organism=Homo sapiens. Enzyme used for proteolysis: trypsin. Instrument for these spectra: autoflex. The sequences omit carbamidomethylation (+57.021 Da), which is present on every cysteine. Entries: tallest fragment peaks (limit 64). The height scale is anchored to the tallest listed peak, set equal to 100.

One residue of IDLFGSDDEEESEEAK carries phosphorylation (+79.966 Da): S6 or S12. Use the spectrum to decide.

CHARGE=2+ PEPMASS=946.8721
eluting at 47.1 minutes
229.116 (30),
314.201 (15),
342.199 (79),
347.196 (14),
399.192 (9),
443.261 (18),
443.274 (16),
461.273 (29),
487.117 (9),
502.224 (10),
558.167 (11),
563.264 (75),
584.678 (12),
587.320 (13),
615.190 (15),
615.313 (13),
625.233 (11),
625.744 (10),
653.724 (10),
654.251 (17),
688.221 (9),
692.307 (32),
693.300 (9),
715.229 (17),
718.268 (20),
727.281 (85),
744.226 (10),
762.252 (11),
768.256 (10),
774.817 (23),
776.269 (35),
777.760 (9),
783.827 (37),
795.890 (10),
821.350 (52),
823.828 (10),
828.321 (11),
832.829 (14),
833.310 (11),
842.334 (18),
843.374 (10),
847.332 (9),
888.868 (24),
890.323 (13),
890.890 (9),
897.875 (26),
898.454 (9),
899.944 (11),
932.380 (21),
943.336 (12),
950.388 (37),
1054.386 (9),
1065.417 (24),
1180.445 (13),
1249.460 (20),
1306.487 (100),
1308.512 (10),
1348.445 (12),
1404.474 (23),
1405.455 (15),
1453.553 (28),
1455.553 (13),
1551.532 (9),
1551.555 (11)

Supporting ion data: y5 at 563.264, y7 at 821.350 and y8 at 950.388. Fit: S6, not S12. The site is S6, and the peptide is written IDLFGS[+79.9663]DDEEESEEAK.

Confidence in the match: 0.99
Annotation: y3 = 347.196, y5 = 563.264, y6 = 692.307, y7 = 821.350, y8 = 950.388, y9 = 1065.417, y10 = 1180.445, y12 = 1404.474, y13 = 1551.532, y13++ = 776.269, y15++ = 890.323, b2 = 229.116, b3 = 342.199, b7 = 828.321, b8 = 943.336, y8-H2O = 932.380, y11-H3PO4 = 1249.460, y11-H3PO4++ = 625.233, y12-H3PO4 = 1306.487, y13-H3PO4 = 1453.553, y13-H3PO4++ = 727.281, y14-H3PO4++ = 783.827, b6-H3PO4 = 615.313, b9-H2O = 1054.386, a3 = 314.201, parent-H3PO4++ = 897.875, internal FGS[+79.9663]D = 487.117